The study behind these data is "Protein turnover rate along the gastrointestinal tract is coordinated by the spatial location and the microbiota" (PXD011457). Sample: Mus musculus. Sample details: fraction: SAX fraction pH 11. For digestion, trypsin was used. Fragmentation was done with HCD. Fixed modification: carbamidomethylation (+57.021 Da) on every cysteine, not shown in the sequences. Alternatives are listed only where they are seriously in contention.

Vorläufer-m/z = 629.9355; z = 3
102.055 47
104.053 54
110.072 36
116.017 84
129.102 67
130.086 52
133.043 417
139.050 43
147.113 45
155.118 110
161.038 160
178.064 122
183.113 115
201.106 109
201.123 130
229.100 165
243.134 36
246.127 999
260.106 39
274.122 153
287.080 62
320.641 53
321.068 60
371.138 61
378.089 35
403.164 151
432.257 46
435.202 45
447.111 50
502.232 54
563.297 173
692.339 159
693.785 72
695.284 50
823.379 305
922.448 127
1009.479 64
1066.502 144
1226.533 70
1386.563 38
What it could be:
* CIEVCCGSVMEMREK | confident
PTMs: only the fixed ones
Formula: C73H126N22O26S5
Monoisotopic mass: 1886.7817 Da
Precursor mass error: +1.6 ppm
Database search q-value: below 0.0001
Interpreted peaks: y1 147.113; y3 432.257; y4 563.297; y5 692.339; y6 823.379; y7 922.448; y8 1009.479; y9 1066.502; y10 1226.533; y11 1386.563; y11++ 693.785; b2 274.122; b3 403.164; b4 502.232; y1-H2O 129.102; y1-NH3 130.086; a1 133.043; a2 246.127; internal-IE 243.134; internal-VC 260.106; internal-CC 321.068; internal-CCG 378.089; imm(E) 102.055; imm(M) 104.053